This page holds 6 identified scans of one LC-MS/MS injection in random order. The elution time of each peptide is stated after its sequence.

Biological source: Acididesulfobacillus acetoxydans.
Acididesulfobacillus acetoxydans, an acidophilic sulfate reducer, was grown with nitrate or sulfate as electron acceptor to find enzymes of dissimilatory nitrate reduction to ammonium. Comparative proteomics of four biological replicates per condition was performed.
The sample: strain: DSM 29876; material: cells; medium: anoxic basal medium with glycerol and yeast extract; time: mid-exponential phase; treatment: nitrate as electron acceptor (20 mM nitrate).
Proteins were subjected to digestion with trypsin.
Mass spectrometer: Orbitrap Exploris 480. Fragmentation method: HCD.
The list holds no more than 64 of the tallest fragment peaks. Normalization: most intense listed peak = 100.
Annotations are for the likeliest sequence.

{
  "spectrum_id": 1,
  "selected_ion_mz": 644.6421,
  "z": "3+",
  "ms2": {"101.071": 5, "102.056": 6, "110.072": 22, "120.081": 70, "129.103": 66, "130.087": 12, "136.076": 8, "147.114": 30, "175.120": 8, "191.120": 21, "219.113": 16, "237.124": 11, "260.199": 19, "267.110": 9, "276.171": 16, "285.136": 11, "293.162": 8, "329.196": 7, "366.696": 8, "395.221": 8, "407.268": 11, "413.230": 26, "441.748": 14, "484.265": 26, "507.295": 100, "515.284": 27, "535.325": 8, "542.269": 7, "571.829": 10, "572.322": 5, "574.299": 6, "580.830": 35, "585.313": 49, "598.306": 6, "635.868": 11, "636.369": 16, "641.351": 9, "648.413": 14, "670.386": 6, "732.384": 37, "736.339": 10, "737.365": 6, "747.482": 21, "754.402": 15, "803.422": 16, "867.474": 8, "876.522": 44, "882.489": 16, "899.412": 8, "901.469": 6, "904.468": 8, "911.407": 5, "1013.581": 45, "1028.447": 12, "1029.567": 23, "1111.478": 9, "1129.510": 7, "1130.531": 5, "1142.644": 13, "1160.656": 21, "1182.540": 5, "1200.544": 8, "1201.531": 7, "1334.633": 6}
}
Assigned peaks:
m/z 102.056: imm. E
m/z 110.072: imm. H
m/z 120.081: imm. F
m/z 175.120: y1+
m/z 191.120: a2+
m/z 219.113: b2+
m/z 276.171: y2+
m/z 293.162: y5++
m/z 366.696: y6++
m/z 395.221: y3-H2O+
m/z 413.230: y3+
m/z 484.265: y4+
m/z 585.313: y5+
m/z 598.306: b5+
m/z 732.384: y6+
m/z 736.339: y12++
m/z 803.422: y7+
m/z 899.412: b7+
m/z 904.468: y8+
m/z 1028.447: b8+
m/z 1111.478: b9-H2O+
m/z 1129.510: b9+
m/z 1130.531: y10-H2O+
m/z 1182.540: b10-H2O+
m/z 1200.544: b10+
m/z 1334.633: y11+
Top candidate: AFLEHWDETAFTAHTR, probability 0.99
Likely co-fragmented peptide: KFHEVLQFLK/2 at m/z 644.88, with y1+ 147.114, y2+ 260.199, y3+ 407.268, y4+ 535.325, y5+ 648.413, y6+ 747.482, y7+ 876.522, b7+ 882.489, y8+ 1013.581, b9+ 1142.644, y9+ 1160.656
RT (min): 26.5

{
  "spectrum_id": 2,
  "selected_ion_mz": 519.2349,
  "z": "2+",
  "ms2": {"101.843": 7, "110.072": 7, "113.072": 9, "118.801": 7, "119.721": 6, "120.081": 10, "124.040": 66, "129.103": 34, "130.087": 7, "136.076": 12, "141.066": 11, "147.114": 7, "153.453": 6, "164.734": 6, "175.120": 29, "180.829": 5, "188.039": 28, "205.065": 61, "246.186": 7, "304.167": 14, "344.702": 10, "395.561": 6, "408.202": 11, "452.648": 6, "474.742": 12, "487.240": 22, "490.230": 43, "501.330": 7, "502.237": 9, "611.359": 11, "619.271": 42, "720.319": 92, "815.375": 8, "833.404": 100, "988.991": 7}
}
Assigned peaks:
m/z 141.066: b2-CH4SO+
m/z 175.120: y1+
m/z 205.065: b2+
m/z 408.202: y7-H2O++
m/z 490.230: y4+
m/z 619.271: y5+
m/z 720.319: y6+
m/z 833.404: y7+
Top candidate: GM(+15.99)LTEGEER, probability 0.99
RT (min): 6.5

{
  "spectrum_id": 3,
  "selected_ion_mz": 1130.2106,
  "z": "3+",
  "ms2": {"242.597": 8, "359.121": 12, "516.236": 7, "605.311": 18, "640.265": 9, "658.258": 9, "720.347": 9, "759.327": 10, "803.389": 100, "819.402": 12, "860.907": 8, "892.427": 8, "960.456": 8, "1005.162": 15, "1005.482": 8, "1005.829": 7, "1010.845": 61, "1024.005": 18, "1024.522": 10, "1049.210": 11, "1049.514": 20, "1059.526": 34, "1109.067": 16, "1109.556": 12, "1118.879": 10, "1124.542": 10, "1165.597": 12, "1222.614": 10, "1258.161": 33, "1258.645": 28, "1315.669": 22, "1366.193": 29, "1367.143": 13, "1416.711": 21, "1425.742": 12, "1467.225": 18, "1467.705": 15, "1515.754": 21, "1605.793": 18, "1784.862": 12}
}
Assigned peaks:
m/z 359.121: b4+
m/z 516.236: int PTTTD
m/z 605.311: y5+
m/z 640.265: b7-H2O+
m/z 658.258: b7+
m/z 720.347: y6+
m/z 759.327: b8+
m/z 803.389: y14++
m/z 819.402: y7+
m/z 860.907: y15++
m/z 892.427: b18++
m/z 960.456: b20-H2O++
m/z 1024.005: y18++
m/z 1059.526: y19++
m/z 1109.067: y20++
m/z 1124.542: precursor-NH3+++
m/z 1165.597: y21++
m/z 1222.614: y22++
m/z 1258.161: y23++
m/z 1315.669: y24++
m/z 1366.193: y25++
m/z 1416.711: y26++
m/z 1467.225: y27++
m/z 1515.754: y28++
m/z 1605.793: y14+
Top candidate: GGEDPTTTDANLVAGRLDPGNFENKVDMEAVR, probability 0.99
RT (min): 29.4

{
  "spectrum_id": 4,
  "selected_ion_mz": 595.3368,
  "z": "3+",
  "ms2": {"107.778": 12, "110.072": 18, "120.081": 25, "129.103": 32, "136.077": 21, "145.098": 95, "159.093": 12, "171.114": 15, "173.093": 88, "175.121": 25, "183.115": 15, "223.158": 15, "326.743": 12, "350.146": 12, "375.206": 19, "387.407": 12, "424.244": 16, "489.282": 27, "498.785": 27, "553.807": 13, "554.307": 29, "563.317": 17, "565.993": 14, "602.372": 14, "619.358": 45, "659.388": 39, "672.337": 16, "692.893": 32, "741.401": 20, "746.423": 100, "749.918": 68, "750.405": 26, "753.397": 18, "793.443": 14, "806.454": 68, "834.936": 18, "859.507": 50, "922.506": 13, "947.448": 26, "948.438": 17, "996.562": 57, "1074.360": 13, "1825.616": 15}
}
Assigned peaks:
m/z 110.072: imm. H
m/z 120.081: imm. F
m/z 145.098: a2+
m/z 171.114: int GI
m/z 173.093: b2+
m/z 175.121: y1+
m/z 375.206: int LNF
m/z 489.282: y5+
m/z 498.785: y10++
m/z 553.807: y11-H2O++
m/z 554.307: b10-H2O++
m/z 563.317: b10++
m/z 602.372: y6+
m/z 619.358: y12++
m/z 659.388: y7+
m/z 692.893: y13++
m/z 741.401: y14-NH3++
m/z 746.423: y8+
m/z 749.918: y14++
m/z 806.454: y15++
m/z 859.507: y9+
m/z 996.562: y10+
Top candidate: TALNFLQHLSGIATAAR, probability 0.99
RT (min): 36.6

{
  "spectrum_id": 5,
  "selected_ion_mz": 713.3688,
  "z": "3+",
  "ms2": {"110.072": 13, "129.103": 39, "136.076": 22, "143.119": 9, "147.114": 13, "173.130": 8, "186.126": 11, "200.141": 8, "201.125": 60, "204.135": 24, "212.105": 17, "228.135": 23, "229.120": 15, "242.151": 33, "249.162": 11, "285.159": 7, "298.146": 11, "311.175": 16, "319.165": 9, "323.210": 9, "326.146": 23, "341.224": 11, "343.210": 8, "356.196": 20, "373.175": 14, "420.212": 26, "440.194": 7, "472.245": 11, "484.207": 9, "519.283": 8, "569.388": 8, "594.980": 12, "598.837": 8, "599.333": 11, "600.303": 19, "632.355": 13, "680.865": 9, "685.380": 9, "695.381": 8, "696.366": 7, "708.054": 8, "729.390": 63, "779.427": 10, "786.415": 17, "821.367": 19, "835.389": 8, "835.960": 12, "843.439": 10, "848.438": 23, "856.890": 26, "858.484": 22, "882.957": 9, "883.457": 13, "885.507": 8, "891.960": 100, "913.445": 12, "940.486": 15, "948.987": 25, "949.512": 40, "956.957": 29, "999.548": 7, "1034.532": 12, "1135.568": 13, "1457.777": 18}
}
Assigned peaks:
m/z 129.103: y1-H2O+
m/z 147.114: y1+
m/z 173.130: int VT-CO
m/z 186.126: y2-H2O+
m/z 200.141: int LN-CO
m/z 201.125: int VT
m/z 204.135: y2+
m/z 212.105: int NP
m/z 228.135: int LN
m/z 242.151: b3+
m/z 285.159: int GLN
m/z 319.165: y3+
m/z 323.210: int PPK
m/z 326.146: int NPN
m/z 356.196: b4+
m/z 373.175: int VTDG
m/z 420.212: y4+
m/z 440.194: int NPNN
m/z 519.283: y5+
m/z 680.865: y12++
m/z 729.390: y13++
m/z 786.415: y14++
m/z 843.439: y15++
m/z 848.438: y8+
m/z 882.957: y16-H2O++
m/z 883.457: y16-NH3++
m/z 891.960: y16++
m/z 948.987: y17++
m/z 1034.532: y9+
m/z 1135.568: y10+
m/z 1457.777: y13+
Top candidate: AGLNPNNPPKTWSELVTDGK, probability 0.99
RT (min): 27.1

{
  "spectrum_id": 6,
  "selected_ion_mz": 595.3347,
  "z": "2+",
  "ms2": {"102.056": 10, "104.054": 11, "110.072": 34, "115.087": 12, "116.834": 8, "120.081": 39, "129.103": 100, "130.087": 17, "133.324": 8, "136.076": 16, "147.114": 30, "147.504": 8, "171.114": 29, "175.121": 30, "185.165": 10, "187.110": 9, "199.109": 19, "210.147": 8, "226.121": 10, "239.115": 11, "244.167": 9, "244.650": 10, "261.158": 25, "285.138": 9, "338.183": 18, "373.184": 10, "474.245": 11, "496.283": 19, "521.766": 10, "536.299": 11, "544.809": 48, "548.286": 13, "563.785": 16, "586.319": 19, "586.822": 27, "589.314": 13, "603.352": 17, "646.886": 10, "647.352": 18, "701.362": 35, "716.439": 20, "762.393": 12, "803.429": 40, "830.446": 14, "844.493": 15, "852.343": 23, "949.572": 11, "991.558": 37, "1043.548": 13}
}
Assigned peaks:
m/z 120.081: imm. F
m/z 129.103: y1-H2O+
m/z 130.087: y1-NH3+
m/z 147.114: y1+
m/z 171.114: a2+
m/z 199.109: b2+
m/z 261.158: y2+
m/z 474.245: b4+
m/z 496.283: y8++
m/z 536.299: y9-NH3++
m/z 544.809: y9++
m/z 586.319: precursor-H2O++
m/z 586.822: precursor-NH3++
m/z 603.352: y5+
m/z 716.439: y6+
m/z 830.446: b7+
m/z 844.493: y7+
m/z 991.558: y8+
m/z 1043.548: b9+
Top candidate: TPFQIKDVNK, probability 0.99
RT (min): 14.3